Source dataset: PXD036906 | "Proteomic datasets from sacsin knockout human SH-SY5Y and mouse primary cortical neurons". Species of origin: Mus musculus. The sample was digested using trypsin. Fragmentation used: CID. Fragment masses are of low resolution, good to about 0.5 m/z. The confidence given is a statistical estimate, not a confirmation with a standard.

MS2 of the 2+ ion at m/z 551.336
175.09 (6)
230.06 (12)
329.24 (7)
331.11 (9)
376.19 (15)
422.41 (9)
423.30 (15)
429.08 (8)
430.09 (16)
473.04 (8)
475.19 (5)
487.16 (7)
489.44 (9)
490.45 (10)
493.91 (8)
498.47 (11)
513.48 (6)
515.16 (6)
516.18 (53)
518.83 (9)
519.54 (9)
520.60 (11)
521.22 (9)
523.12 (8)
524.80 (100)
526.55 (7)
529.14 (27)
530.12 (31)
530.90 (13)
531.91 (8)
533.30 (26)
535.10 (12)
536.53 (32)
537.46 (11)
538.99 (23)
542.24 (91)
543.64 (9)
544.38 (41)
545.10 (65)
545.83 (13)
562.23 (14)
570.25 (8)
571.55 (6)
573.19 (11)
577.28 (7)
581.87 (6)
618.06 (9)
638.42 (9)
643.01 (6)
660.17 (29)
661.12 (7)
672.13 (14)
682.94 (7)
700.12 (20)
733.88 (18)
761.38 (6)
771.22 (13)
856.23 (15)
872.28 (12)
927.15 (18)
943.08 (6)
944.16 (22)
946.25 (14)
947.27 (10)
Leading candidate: (tmt)-TVVMPVAR
Estimated confidence: fairly confident
Mods: a TMT 6/10/11-plex tag on the N-terminus | Chemical formula: C46[13C]4H89N12[15N]O12S | Calculated monoisotopic mass: 1100.6579 Da | Cleavages seen: 6 of 7 | Taxon: Mus musculus | Order not fixed by the main ion series: P5-V6
Matched peaks:
175.09 → y1
331.11 → b1
430.09 → b2
529.14 → b3
542.24 → precursor-H2O^2
573.19 → y5
660.17 → b4
661.12 → b4 M+1
672.13 → y6
771.22 → y7
856.23 → b6